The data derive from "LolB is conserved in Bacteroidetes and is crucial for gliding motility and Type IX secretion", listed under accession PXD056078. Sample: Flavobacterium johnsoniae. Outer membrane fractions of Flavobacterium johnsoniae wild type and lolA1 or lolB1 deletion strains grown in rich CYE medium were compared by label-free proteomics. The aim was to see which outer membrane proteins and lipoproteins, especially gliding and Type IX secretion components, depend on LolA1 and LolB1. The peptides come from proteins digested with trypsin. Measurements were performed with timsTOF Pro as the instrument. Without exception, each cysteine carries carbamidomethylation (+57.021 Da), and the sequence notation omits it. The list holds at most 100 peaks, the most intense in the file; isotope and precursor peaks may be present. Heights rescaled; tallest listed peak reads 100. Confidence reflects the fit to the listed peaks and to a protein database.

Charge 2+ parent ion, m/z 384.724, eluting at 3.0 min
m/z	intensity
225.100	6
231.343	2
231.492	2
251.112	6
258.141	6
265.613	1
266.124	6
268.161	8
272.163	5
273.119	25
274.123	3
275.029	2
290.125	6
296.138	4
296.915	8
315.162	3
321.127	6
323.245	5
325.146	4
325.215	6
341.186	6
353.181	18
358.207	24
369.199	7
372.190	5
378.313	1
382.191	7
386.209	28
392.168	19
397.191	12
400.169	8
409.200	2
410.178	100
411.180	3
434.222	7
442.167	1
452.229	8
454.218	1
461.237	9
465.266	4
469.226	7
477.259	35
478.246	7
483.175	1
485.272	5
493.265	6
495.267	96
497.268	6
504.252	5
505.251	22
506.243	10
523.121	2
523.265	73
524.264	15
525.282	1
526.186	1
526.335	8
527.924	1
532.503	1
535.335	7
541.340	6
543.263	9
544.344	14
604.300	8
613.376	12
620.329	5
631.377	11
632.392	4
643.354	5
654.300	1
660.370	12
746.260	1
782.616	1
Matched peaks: 225.100 [b2], 273.119 [int(SAGG)], 274.123 [int(SAGG)+i], 296.138 [b3], 392.168 [b5-18], 410.178 [b5], 411.180 [b5+i], 495.267 [a6], 505.251 [b6-18], 523.265 [b6], 524.264 [b6+i], 544.344 [y6], 613.376 [y7-18], 631.377 [y7]
Match: HSAGGIVK 0.99
PTMs: none
Formula: C33H57N11O10
Monoisotopic mass: 767.4290 Da
Matched intensity: 52%
Bonds covered: 5 of 7
Source protein: DUF4276 family protein (Fjoh_3707, A5FDK7)
Taxon: Flavobacterium johnsoniae
Measured neutral mass: 767.433 Da
Order taken from the database: V7-K8